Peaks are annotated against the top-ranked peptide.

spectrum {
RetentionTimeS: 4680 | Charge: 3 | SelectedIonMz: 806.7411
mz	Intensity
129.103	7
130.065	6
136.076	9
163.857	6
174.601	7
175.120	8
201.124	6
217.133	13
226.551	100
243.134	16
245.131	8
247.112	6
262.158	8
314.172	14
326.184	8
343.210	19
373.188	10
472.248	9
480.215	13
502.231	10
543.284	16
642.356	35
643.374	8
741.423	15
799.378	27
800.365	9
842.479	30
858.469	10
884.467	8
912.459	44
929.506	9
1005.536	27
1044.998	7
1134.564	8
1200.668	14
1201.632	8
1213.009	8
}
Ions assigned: y1 (175.120) | y3 (343.210) | y4 (472.248) | y5 (543.284) | y6 (642.356) | y7 (741.423) | y8 (842.479) | y9 (1005.536) | y10 (1134.564) | b5 (480.215) | b8 (799.378) | b9 (912.459) | y3-NH3 (326.184) | a9 (884.467) | internal-TV (201.124) | internal-PF-CO (217.133) | internal-PF (245.131) | internal-PFQ (373.188) | internal-PFQE (502.231) | immonium Y (136.076)
Leading candidate: AGDHVYGVLPFQEYTVVAEPAR
Estimated confidence: firm, 99%
Mods: none | Chemical formula: C111H164N28O33 | Monoisotopic mass: 2417.2016 Da | Mass error: -0.0 ppm | Matched intensity: 57% | Bond coverage: 12 of 21 | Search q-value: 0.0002 | Neutral mass: 2417.201 Da

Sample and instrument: Source species: Fomitopsis pinicola. Proteolysis: trypsin. Run on Orbitrap Exploris 480.